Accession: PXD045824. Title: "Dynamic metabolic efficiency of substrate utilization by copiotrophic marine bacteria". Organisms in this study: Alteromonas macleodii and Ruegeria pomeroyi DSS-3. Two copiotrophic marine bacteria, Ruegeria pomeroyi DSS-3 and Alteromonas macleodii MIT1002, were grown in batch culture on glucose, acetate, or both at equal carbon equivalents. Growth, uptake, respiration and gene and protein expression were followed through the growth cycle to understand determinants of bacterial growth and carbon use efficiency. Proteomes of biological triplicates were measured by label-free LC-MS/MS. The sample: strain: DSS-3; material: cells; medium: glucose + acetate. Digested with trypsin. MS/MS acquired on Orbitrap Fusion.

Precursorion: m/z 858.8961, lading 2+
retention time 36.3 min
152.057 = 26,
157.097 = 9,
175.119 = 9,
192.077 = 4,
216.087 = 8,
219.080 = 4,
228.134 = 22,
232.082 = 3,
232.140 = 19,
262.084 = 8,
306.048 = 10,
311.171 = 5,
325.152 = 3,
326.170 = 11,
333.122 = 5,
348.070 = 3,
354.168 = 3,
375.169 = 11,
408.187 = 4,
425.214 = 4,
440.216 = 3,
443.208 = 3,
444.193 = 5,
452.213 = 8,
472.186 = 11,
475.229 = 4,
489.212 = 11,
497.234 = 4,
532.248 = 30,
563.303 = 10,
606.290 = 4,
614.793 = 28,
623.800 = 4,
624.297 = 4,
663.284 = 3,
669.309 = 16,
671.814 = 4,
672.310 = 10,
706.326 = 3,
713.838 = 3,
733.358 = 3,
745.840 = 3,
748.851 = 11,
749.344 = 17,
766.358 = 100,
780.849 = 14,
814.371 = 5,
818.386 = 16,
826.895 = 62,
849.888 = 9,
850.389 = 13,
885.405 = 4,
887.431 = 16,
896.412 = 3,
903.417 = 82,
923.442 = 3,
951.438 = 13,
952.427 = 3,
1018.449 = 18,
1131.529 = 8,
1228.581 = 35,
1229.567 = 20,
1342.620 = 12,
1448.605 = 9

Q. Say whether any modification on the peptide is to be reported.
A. Yes, it is modified: oxidation on M4.

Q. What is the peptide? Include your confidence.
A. GVAM[+15.9949]NPIDHPHGGGEGR, 99%

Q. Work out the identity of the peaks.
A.
| m/z | ion |
|---|---|
| 157.097 | b2 |
| 175.119 | y1 |
| 219.080 | int AM[+15.9949] |
| 228.134 | b3 |
| 232.140 | y2 |
| 262.084 | int M[+15.9949]N |
| 311.171 | b4-64 |
| 326.170 | int PID |
| 333.122 | int AM[+15.9949]N |
| 375.169 | b4 |
| 425.214 | b5-64 |
| 440.216 | int NPID |
| 443.208 | y9-18^2 |
| 452.213 | y9^2 |
| 472.186 | b5-17 |
| 475.229 | y5 |
| 489.212 | b5 |
| 532.248 | y6 |
| 614.793 | y12^2 |
| 669.309 | y7 |
| 671.814 | y13^2 |
| 748.851 | y15-64^2 |
| 766.358 | y8 |
| 780.849 | y15^2 |
| 814.371 | b8 |
| 826.895 | precursor-64^2 |
| 849.888 | precursor-18^2 |
| 850.389 | precursor-17^2 |
| 885.405 | y9-18 |
| 887.431 | b9-64 |
| 903.417 | y9 |
| 923.442 | a9 |
| 951.438 | b9 |
| 1018.449 | y10 |
| 1131.529 | y11 |
| 1228.581 | y12 |
| 1342.620 | y13 |

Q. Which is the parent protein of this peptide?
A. Large ribosomal subunit protein uL2 (rplB, Q5LW59, Ruegeria pomeroyi), residues 222 to 238.

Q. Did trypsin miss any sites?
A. It has none.

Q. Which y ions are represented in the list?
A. y1, y2, y5, y6, y7, y8, y9, y10, y11, y12, y13 and y15.